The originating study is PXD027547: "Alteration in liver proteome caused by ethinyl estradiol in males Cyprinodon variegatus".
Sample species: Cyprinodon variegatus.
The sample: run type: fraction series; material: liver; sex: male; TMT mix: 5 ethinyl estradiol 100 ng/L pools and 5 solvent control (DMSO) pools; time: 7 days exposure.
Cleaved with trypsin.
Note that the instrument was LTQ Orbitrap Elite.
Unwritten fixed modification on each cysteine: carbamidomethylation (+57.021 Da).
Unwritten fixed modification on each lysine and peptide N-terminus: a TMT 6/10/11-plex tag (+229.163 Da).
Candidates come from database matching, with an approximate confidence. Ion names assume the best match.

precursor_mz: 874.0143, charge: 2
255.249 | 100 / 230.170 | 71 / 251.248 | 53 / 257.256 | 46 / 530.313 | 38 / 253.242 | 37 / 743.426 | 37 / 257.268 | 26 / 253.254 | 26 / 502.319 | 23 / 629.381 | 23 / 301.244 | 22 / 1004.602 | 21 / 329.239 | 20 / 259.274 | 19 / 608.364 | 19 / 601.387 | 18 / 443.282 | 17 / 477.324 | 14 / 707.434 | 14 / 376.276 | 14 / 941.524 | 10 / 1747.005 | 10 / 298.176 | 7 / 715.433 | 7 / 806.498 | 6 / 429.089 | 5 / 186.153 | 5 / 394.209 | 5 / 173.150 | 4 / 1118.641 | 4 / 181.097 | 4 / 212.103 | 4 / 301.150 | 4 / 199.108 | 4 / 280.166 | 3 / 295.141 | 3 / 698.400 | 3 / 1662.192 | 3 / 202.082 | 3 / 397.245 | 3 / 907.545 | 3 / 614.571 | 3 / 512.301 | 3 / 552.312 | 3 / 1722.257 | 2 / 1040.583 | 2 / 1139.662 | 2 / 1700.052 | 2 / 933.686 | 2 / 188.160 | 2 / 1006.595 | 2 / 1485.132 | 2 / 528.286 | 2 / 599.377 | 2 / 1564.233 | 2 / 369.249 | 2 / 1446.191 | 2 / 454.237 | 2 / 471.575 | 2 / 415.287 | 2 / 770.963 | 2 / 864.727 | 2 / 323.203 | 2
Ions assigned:
| m/z | ion |
|---|---|
| 376.28 | y_1 +K |
| 477.32 | y_2 +T |
| 608.36 | y_3 +M |
| 707.43 | y_4 +V |
| 806.50 | y_5 +V |
| 907.55 | y_6 +T |
| 1004.60 | y_7 +P |
| 1118.64 | y_8 +N |
| 329.24 | b_1 +V |
| 443.28 | b_2 +N |
| 530.31 | b_3 +S |
| 629.38 | b_4 +V |
| 743.43 | b_5 +N |
| 941.52 | b_7 +PT |
| 1139.66 | b_9 +VV |
| 512.30 | b_3-H2O |
| 301.24 | a_1 |
| 415.29 | a_2 |
| 502.32 | a_3 |
| 601.39 | a_4 |
| 715.43 | a_5 |
| 280.17 | internal PTV-H2O |
| 298.18 | internal PTV |
| 301.15 | internal NSV |
| 397.25 | internal PTVV |
| 528.29 | internal PTVVM |
| 230.17 | tag ion |
Call: VNSVNPTVVMTK [99%]
Modified residues: only the fixed ones
Chemical formula: C71[13C]8H137N17[15N]2O22S
Monoisotopic mass: 1746.0115 Da
Precursor mass error: +1.4 ppm
Explained intensity: 50%
Bond coverage: 11 of 11
Protein match: Dicarbonyl/L-xylulose reductase (A0A3Q2CP59)
Order not fixed by the main ion series: none